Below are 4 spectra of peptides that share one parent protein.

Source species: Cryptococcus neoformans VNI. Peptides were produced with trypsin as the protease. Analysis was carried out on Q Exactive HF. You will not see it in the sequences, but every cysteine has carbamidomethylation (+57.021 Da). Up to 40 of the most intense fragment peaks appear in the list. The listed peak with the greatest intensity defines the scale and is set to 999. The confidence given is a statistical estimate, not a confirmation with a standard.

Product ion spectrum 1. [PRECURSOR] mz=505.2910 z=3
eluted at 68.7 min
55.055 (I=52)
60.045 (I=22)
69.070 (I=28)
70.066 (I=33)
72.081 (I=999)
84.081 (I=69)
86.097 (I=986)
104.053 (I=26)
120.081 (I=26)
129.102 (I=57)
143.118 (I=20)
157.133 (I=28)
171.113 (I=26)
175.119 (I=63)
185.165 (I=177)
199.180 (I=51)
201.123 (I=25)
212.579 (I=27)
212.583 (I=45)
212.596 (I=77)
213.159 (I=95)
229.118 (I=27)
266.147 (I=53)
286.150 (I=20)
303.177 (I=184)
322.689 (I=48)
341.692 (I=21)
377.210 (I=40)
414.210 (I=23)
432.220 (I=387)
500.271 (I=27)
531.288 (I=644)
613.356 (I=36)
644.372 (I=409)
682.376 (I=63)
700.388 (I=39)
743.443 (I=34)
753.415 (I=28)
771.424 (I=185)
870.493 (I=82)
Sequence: KIEELSAVIVEQR (confidence 0.99)
Ions assigned:
- 60.045: S immonium
- 72.081: V immonium
- 84.081: K-NH3 immonium
- 86.097: L/I immonium
- 143.118: int AV-CO
- 171.113: int AV
- 175.119: y1
- 185.165: int VI-CO
- 201.123: int LS
- 213.159: int VI
- 229.118: int VE
- 266.147: y4++
- 286.150: y2-NH3
- 303.177: y2
- 322.689: y5++
- 341.692: b6-H2O++
- 377.210: b7-H2O++
- 414.210: y3-H2O
- 432.220: y3
- 500.271: b4
- 531.288: y4
- 613.356: b5
- 644.372: y5
- 682.376: b6-H2O
- 700.388: b6
- 743.443: y6
- 753.415: b7-H2O
- 771.424: b7
- 870.493: b8

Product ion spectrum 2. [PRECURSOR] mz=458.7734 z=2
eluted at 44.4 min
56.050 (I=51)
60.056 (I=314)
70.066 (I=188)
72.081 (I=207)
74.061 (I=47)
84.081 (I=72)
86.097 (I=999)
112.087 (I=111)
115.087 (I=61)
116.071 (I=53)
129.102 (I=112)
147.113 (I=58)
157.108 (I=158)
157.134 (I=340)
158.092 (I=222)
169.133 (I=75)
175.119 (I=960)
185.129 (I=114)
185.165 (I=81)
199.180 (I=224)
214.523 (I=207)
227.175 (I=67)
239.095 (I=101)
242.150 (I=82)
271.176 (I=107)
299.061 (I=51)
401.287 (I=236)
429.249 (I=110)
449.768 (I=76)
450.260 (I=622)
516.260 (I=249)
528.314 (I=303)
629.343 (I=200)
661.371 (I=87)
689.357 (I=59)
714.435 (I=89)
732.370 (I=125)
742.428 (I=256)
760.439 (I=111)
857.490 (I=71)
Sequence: RVMELLR (confidence 0.99)
Ions assigned:
- 72.081: V immonium
- 86.097: L/I immonium
- 112.087: R-NH3 immonium
- 157.108: y1-H2O
- 158.092: y1-NH3
- 175.119: y1
- 199.180: int LL-CO
- 227.175: int LL
- 271.176: y2-NH3
- 401.287: y3
- 449.768: p-H2O++
- 450.260: p-NH3++
- 516.260: b4
- 629.343: b5
- 661.371: y5
- 714.435: a6
- 742.428: b6
- 760.439: y6

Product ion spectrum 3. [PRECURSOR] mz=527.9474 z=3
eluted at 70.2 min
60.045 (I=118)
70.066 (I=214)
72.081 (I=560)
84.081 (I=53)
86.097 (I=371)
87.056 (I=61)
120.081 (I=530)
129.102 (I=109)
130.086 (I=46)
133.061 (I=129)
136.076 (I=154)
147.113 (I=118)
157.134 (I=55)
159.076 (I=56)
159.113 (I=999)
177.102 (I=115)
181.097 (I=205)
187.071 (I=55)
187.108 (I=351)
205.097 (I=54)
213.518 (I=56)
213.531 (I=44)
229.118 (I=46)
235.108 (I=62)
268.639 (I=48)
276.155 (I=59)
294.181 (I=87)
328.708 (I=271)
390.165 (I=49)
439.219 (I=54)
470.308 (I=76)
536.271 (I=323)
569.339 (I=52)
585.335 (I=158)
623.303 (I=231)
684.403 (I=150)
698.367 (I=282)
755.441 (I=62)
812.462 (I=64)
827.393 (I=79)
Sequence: SVIREVAGFSPYEK (confidence 0.99)
Ions assigned:
- 60.045: a1
- 70.066: P immonium
- 72.081: V immonium
- 84.081: K-NH3 immonium
- 86.097: L/I immonium
- 120.081: F immonium
- 129.102: y1-H2O
- 130.086: y1-NH3
- 136.076: Y immonium
- 147.113: y1
- 159.113: a2
- 177.102: int GF-CO
- 187.108: b2
- 205.097: int GF
- 229.118: int EV
- 235.108: int FS
- 268.639: y4++
- 276.155: y2
- 390.165: int PYE
- 439.219: y3
- 536.271: y4
- 585.335: b5
- 623.303: y5
- 684.403: b6
- 698.367: y12++
- 755.441: b7
- 812.462: b8
- 827.393: y7

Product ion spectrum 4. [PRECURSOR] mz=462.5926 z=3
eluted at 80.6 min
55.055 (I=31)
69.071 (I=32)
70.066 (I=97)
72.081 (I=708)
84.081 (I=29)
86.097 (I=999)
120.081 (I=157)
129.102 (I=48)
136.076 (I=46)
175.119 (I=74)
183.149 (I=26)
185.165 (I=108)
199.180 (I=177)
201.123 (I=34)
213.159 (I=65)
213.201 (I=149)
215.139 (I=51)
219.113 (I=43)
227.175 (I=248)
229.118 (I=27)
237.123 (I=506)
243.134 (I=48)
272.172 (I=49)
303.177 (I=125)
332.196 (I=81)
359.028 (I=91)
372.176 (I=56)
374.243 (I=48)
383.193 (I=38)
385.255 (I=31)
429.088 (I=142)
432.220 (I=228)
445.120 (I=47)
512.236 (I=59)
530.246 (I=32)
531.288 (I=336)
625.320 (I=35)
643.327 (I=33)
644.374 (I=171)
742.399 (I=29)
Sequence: IEELSAVIVEQR (confidence 0.99)
Ions assigned:
- 72.081: V immonium
- 86.097: L/I immonium
- 175.119: y1
- 185.165: int VI-CO
- 201.123: int LS
- 213.159: int VI
- 215.139: a2
- 229.118: int VE
- 243.134: b2
- 303.177: y2
- 372.176: b3
- 432.220: y3
- 531.288: y4
- 625.320: b6-H2O
- 643.327: b6
- 644.374: y5
- 742.399: b7

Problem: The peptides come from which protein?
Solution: 60S ribosomal protein L36 (CNAG_03510, J9VR33).

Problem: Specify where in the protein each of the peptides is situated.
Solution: SVIREVAGFSPYEK (51-64), RVMELLR (65-71), KIEELSAVIVEQR (95-107), IEELSAVIVEQR (96-107).

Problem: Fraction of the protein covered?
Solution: 34 of 111 residues covered (31%).